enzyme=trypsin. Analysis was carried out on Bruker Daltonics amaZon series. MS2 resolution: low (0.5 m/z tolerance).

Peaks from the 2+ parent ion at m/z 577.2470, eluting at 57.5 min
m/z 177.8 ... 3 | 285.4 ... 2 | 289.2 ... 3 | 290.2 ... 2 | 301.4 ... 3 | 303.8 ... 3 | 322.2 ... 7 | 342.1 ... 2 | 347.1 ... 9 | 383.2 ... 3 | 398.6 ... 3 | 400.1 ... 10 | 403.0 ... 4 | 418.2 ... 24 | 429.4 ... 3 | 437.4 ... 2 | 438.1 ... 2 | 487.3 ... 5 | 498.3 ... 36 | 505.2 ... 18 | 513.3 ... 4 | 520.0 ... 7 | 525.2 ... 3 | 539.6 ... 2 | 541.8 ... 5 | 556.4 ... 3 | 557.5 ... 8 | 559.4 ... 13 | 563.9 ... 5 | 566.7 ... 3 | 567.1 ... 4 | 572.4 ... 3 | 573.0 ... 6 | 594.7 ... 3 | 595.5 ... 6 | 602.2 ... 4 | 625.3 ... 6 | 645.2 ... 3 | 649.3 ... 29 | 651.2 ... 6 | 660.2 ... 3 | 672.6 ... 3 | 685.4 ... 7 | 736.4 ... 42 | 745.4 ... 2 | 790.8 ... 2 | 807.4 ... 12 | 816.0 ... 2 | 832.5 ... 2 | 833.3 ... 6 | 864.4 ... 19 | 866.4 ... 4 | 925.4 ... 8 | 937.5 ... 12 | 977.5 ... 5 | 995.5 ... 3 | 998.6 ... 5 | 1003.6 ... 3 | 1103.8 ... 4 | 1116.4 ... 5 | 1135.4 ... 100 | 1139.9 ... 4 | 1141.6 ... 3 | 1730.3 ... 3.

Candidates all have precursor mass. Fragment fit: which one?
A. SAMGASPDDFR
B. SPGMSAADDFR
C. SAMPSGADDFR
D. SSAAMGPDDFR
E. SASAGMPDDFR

Option A.

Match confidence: very high
Peak labels: y2 322.2; b4 347.1; b5-H2O 400.1; b5 418.2; b6-H2O 487.3; y9++ 498.3; b6 505.2; b7 602.2; y5 649.3; y6 736.4; y7 807.4; y8 864.4; y9-H2O 977.5; y9 995.5